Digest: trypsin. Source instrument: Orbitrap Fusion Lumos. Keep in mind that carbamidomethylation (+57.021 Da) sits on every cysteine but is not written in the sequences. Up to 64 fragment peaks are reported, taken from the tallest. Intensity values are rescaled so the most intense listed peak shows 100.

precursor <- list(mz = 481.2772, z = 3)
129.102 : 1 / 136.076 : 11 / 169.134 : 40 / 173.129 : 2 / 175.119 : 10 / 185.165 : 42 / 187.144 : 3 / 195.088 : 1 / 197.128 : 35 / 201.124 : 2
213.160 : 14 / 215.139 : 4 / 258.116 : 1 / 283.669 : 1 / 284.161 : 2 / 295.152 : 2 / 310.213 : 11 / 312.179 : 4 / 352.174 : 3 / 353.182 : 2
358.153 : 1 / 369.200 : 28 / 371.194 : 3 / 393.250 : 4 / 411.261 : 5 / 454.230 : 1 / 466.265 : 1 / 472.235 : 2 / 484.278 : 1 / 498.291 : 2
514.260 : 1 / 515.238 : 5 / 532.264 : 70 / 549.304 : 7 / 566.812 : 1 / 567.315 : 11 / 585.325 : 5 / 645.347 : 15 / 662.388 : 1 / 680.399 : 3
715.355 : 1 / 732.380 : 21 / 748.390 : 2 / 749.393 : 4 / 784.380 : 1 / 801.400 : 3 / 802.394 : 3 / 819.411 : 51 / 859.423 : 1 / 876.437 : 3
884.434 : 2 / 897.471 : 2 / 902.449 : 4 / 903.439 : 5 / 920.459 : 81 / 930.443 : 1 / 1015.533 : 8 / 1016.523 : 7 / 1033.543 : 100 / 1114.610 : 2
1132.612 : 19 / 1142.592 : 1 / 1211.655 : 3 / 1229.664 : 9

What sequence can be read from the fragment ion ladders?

The 3+ precursor ion, m/z 481.2772, has neutral mass 1440.810 Da.

From the C-terminus, the y series, with water plus one proton (19.018) as its origin:
y1 175.119: +156.101 = R
y2 312.179: +137.060 = H
y3 369.200: +57.021 = G
y4 532.264: +163.064 = Y
y5 645.347: +113.083 = L/I
y6 732.380: +87.033 = S
y7 819.411: +87.031 = S
y8 920.459: +101.048 = T
y9 1033.543: +113.084 = L/I
y10 1132.612: +99.069 = V
y11 1229.664: +97.052 = P
From the last y ion to the intact peptide (MH+): 212.15 = a gap that fits L/I + V (order open)

b ions: N-terminus first, starting mass one proton (1.007):
b2 213.160: +212.153 = a gap that fits L/I + V (order open)
b3 310.213: +97.053 = P

From these steps alone: [212.153]PVLTSSLYGHR. Any L could be I.

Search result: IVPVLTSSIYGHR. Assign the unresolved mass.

212.153: IV, 212.152 by calculation
Total: 1440.809 Da calculated, 1440.810 Da from the precursor.

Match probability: 99%
Assignments: 175.119 y1 | 312.179 y2 | 369.200 y3 | 532.264 y4 | 645.347 y5 | 732.380 y6 | 819.411 y7 | 920.459 y8 | 1033.543 y9 | 1132.612 y10 | 566.812 y10(2+) | 1229.664 y11 | 213.160 b2 | 310.213 b3 | 295.152 y2-NH3 | 352.174 y3-NH3 | 515.238 y4-NH3 | 715.355 y6-NH3 | 801.400 y7-H2O | 902.449 y8-H2O | 903.439 y8-NH3 | 1015.533 y9-H2O | 1016.523 y9-NH3 | 1114.610 y10-H2O | 1211.655 y11-H2O | 185.165 a2 | 169.134 internal VP-CO | 173.129 internal SI-CO | 187.144 internal LT-CO | 195.088 internal GH | 197.128 internal VP | 201.124 internal SI | 215.139 internal LT | 358.153 internal YGH | 411.261 internal PVLT | 498.291 internal PVLTS | 585.325 internal PVLTSS | 136.076 Y immonium